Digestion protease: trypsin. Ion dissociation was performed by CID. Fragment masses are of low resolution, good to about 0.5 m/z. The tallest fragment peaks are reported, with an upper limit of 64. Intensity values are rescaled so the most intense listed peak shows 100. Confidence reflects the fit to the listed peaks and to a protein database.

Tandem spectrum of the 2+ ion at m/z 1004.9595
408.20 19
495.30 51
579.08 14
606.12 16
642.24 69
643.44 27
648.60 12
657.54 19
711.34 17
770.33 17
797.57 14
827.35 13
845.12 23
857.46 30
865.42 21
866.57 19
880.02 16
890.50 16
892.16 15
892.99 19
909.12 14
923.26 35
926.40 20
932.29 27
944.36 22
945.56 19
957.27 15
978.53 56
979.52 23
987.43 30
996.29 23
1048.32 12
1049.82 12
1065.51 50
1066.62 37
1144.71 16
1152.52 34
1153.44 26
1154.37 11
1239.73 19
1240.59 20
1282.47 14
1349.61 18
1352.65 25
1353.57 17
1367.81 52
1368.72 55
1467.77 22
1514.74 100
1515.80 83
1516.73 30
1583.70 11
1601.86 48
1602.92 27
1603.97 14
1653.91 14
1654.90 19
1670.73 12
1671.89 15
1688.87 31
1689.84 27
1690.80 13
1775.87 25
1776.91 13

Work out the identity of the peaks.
{"y4": 408.20, "y5": 495.30, "y6": 642.24, "y7": 770.33, "y8": 857.46, "y9": 944.36, "y11": 1144.71, "y13": 1352.65, "y14": 1467.77, "y16^2+": 827.35, "y17^2+": 892.16, "b8": 865.42, "b9": 978.53, "b10": 1065.51, "b11": 1152.52, "b12": 1239.73, "b13": 1367.81, "b14": 1514.74, "b15": 1601.86, "b16": 1688.87, "b16^2+": 845.12, "b17": 1775.87, "y9-H2O": 926.40, "b13-H2O": 1349.61, "b15-H2O": 1583.70, "b16-H2O": 1670.73, "b16-NH3": 1671.89, "precursor-H2O^2+": 996.29, "b9 iso1": 979.52, "b10 iso1": 1066.62, "b11 iso1": 1153.44, "y13 iso1": 1353.57, "b13 iso1": 1368.72, "b14 iso1": 1515.80, "b15 iso1": 1602.92, "b16 iso1": 1689.84, "b17 iso1": 1776.91}

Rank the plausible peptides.
LLEGEDAHLSSSQFSSSSQ [99%]

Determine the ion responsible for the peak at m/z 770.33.
The annotation at m/z 770.33 is y7, which stands for the last 7 residues (QFSSSSQ), charge 1+.